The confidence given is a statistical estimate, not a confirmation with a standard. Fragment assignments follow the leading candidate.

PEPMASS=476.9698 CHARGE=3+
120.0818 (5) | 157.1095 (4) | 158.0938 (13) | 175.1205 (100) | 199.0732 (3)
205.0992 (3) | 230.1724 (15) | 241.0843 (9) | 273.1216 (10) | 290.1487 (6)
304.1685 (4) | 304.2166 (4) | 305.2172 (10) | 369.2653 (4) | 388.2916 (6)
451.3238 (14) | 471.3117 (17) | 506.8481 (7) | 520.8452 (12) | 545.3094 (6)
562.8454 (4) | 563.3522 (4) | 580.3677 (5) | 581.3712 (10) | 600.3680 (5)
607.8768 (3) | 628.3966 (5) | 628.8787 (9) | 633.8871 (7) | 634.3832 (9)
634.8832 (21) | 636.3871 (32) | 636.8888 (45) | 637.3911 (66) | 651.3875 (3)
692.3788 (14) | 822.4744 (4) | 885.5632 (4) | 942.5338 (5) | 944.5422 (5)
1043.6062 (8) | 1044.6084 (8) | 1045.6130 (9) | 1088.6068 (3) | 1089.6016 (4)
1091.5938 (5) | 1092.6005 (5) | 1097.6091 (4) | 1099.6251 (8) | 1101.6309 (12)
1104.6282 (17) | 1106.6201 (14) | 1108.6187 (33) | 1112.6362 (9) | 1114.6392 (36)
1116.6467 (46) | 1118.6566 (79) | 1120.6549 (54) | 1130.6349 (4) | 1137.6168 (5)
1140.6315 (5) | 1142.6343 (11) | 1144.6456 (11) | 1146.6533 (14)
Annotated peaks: 175.1205 -> y1 | 290.1487 -> y2 | 545.3094 -> y5 | 692.3788 -> y6 | 369.2653 -> b1(2+) | 471.3117 -> b3(2+) | 520.8452 -> b4(2+) | 157.1095 -> y1-H2O | 158.0938 -> y1-NH3 | 273.1216 -> y2-NH3 | 304.1685 -> int(FGV) | 120.0818 -> Imm-F | 305.2172 -> whole tag
Plausible peptides: {"(+304.21)-K(+304.21)FGVVDR": "99%"}
Modifications: a TMTpro tag on the N-terminus and a TMTpro tag on K1
Chemical formula: C53[13C]14H111N13[15N]4O16
Calculated mass: 1427.8746 Da
Matched intensity: 22%
Bonds covered: 6 of 6
Observed mass: 1427.888 Da
Order not fixed by the main ion series: none

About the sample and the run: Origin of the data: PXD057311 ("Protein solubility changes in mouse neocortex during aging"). The sample analysed here came from Mus musculus. Sample details: run type: fraction series; material: neocortex; fraction: basic pH fraction 20. Proteolysis: trypsin. Instrument: Orbitrap Exploris 480; fragmentation: HCD.